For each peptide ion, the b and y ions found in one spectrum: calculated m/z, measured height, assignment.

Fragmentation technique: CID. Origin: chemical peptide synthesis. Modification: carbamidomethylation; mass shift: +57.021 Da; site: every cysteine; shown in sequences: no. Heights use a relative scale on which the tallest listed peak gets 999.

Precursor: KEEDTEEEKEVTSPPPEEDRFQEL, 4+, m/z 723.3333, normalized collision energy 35
258.145, 9 b2 | 261.145, 35 y2 | 302.135, 1 b5++ | 346.690, 1 y5++ | 373.500, 6 b9+++ | 387.187, 5 b3 |
389.203, 29 y3 | 404.203, 3 y6++ | 416.514, 7 b10+++ | 449.537, 6 b11+++ | 468.725, 12 y7++ | 483.219, 3 b12+++ |
495.699, 7 b8++ | 502.214, 26 b4 | 512.230, 3 b13+++ | 533.246, 13 y8++ | 536.271, 58 y4 | 576.932, 71 b15+++ |
581.772, 24 y9++ | 603.262, 27 b5 | 609.283, 75 b16+++ | 624.267, 34 b10++ | 630.299, 208 y10++ | 634.314, 9 y16+++ |
652.297, 52 b17+++ | 677.329, 16 y17+++ | 678.825, 698 y11++ | 692.373, 77 y5 | 695.311, 114 b18+++ | 724.325, 2 b12++ |
732.305, 25 b6 | 733.654, 16 b19+++ | 767.841, 999 b13++ | 772.865, 11 y13++ | 785.687, 340 b20+++ | 807.400, 84 y6 |
816.368, 204 b14++ | 834.710, 417 b21+++ | 835.382, 417 y21+++ | 861.347, 25 b7 | 864.894, 34 b15++ | 886.921, 10 y15++ |
913.421, 4 b16++ | 936.442, 58 y7 | 977.942, 8 b17++ | 990.390, 44 b8 | 1015.489, 2 y17++ | 1042.463, 6 b18++ |
1065.485, 28 y8 | 1099.977, 6 b19++ | 1118.485, 14 b9 | 1144.532, 20 y19++ | 1162.537, 152 y9 | 1178.027, 3 b20++ |
1251.561, 1 b21++ | 1259.590, 27 y10 | 1315.591, 4 b22++ | 1356.643, 1 y11 | 1381.612, 1 y23++ | 1534.676, 2 b13

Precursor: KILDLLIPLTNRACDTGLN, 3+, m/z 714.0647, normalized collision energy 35
242.186, 1 b2 | 246.145, 10 y2 | 292.194, 1 b5++ | 303.166, 11 y3 | 355.270, 1 b3 | 404.214, 18 y4 |
405.278, 7 b7++ | 453.709, 6 y8++ | 453.805, 6 b8++ | 470.297, 5 b4 | 510.347, 1 b9++ | 519.241, 21 y5 |
560.871, 9 b10++ | 561.254, 9 y10++ | 583.381, 7 b5 | 666.322, 139 y12++ | 679.272, 25 y6 | 695.943, 60 b12++ |
696.465, 72 b6 | 722.864, 6 y13++ | 731.461, 83 b13++ | 750.309, 17 y7 | 779.406, 2 y14++ | 809.549, 105 b7 |
811.477, 150 b14++ | 835.948, 5 y15++ | 868.990, 138 b15++ | 893.462, 1 y16++ | 906.410, 7 y8 | 906.602, 7 b8 |
919.514, 169 b16++ | 948.025, 352 b17++ | 950.004, 11 y17++ | 1004.567, 999 b18++ | 1006.546, 19 y18++ | 1019.686, 3 b9 |
1020.453, 8 y9 | 1120.734, 1 b10 | 1121.500, 7 y10 | 1234.584, 2 y11 | 1234.777, 2 b11 | 1331.637, 5 y12

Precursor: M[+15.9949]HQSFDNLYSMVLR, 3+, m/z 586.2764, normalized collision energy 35
175.119, 17 y1 | 194.139, 1 y3++ | 207.084, 8 b3++ | 250.600, 2 b4++ | 285.102, 16 b2 | 288.203, 87 y2 |
303.176, 20 y5++ | 324.134, 7 b5++ | 381.647, 12 b6++ | 384.707, 199 y6++ | 387.271, 158 y3 | 413.160, 21 b3 |
438.669, 52 b7++ | 441.249, 24 y7++ | 495.211, 999 b8++ | 498.271, 37 y8++ | 500.192, 32 b4 | 518.312, 201 y4 |
555.784, 38 y9++ | 576.743, 420 b9++ | 605.344, 627 y5 | 620.259, 168 b10++ | 629.318, 14 y10++ | 647.261, 25 b5 |
685.779, 61 b11++ | 735.313, 144 b12++ | 736.864, 29 y12++ | 762.288, 39 b6 | 768.407, 747 y6 | 791.855, 86 b13++ |
805.393, 7 y13++ | 876.331, 90 b7 | 881.491, 29 y7 | 989.415, 143 b8 | 995.534, 6 y8 | 1110.561, 3 y9 |
1152.478, 10 b9 | 1239.510, 3 b10 | 1370.550, 1 b11

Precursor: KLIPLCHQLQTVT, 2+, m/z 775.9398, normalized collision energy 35
219.134, 1 y2 | 242.186, 13 b2 | 320.182, 6 y3 | 355.270, 86 b3 | 363.223, 1 b6++ | 448.240, 5 y4 |
452.323, 11 b4 | 550.282, 5 y9++ | 552.323, 19 b9++ | 561.324, 15 y5 | 565.407, 25 b5 | 598.808, 36 y10++ |
616.353, 147 b10++ | 655.350, 22 y11++ | 666.876, 231 b11++ | 689.383, 29 y6 | 711.892, 33 y12++ | 716.411, 999 b12++ |
725.438, 60 b6 | 826.442, 27 y7 | 862.497, 18 b7 | 986.472, 10 y8 | 990.555, 140 b8 | 1099.556, 130 y9 |
1103.639, 368 b9 | 1196.609, 230 y10 | 1231.698, 24 b10 | 1309.693, 12 y11 | 1332.746, 2 b11 | 1422.777, 4 y12 |
1431.814, 3 b12

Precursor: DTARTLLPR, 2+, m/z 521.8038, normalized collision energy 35
175.119, 19 y1 | 217.082, 6 b2 | 249.674, 1 y4++ | 272.172, 48 y2 | 273.138, 6 b5++ | 288.119, 1 b3 |
300.197, 1 y5++ | 378.248, 6 y6++ | 385.256, 23 y3 | 386.222, 7 b7++ | 413.767, 30 y7++ | 434.748, 2 b8++ |
444.220, 16 b4 | 464.290, 999 y8++ | 498.340, 27 y4 | 545.268, 4 b5 | 599.388, 68 y5 | 658.352, 19 b6 |
755.489, 5 y6 | 771.436, 125 b7 | 826.526, 1 y7 | 868.489, 20 b8

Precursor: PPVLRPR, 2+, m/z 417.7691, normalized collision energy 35
175.119, 166 y1 | 195.113, 18 b2 | 271.182, 17 y4++ | 272.172, 67 y2 | 282.187, 118 b5++ | 294.181, 44 b3 |
320.716, 90 y5++ | 330.713, 27 b6++ | 369.243, 999 y6++ | 407.265, 26 b4 | 428.273, 26 y3 | 541.357, 48 y4 |
563.366, 58 b5 | 640.425, 62 y5 | 660.419, 22 b6 | 737.478, 107 y6

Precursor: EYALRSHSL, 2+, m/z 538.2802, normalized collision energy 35
219.134, 146 y2 | 222.116, 1 y4++ | 293.113, 58 b2 | 300.167, 1 y5++ | 317.171, 2 b5++ | 356.193, 35 y3 |
356.709, 35 y6++ | 360.687, 1 b6++ | 364.150, 52 b3 | 392.227, 143 y7++ | 429.217, 260 b7++ | 443.225, 65 y4 |
472.733, 999 b8++ | 473.759, 213 y8++ | 477.234, 11 b4 | 599.326, 150 y5 | 633.336, 82 b5 | 712.410, 145 y6 |
720.367, 41 b6 | 783.447, 296 y7 | 857.426, 216 b7 | 944.458, 9 b8 | 946.510, 5 y8

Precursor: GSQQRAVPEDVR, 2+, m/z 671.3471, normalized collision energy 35
273.119, 2 b3 | 274.187, 481 y2 | 364.196, 1 b7++ | 389.214, 23 y3 | 393.211, 1 y7++ | 401.178, 1 b4 |
412.722, 1 b8++ | 471.262, 4 y8++ | 477.244, 1 b9++ | 518.257, 1 y4 | 534.757, 2 b10++ | 535.291, 5 y9++ |
557.279, 14 b5 | 584.291, 5 b11++ | 599.320, 6 y10++ | 615.310, 56 y5 | 628.316, 10 b6 | 642.836, 1 y11++ |
714.378, 10 y6 | 727.385, 52 b7 | 785.415, 25 y7 | 824.437, 1 b8 | 941.516, 2 y8 | 953.480, 42 b9 |
1068.507, 999 b10 | 1069.575, 443 y9 | 1167.575, 22 b11

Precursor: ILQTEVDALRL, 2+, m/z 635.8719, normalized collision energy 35
227.175, 35 b2 | 288.203, 167 y2 | 294.179, 6 y5++ | 355.234, 60 b3 | 401.287, 51 y3 | 408.235, 12 y7++ |
456.282, 47 b4 | 472.324, 80 y4 | 522.788, 203 y9++ | 570.325, 999 b10++ | 579.330, 62 y10++ | 585.324, 146 b5 |
587.351, 195 y5 | 684.393, 71 b6 | 686.420, 261 y6 | 799.420, 28 b7 | 815.462, 59 y7 | 870.457, 37 b8 |
916.510, 165 y8 | 983.541, 88 b9 | 1044.568, 96 y9 | 1139.642, 7 b10 | 1157.652, 8 y10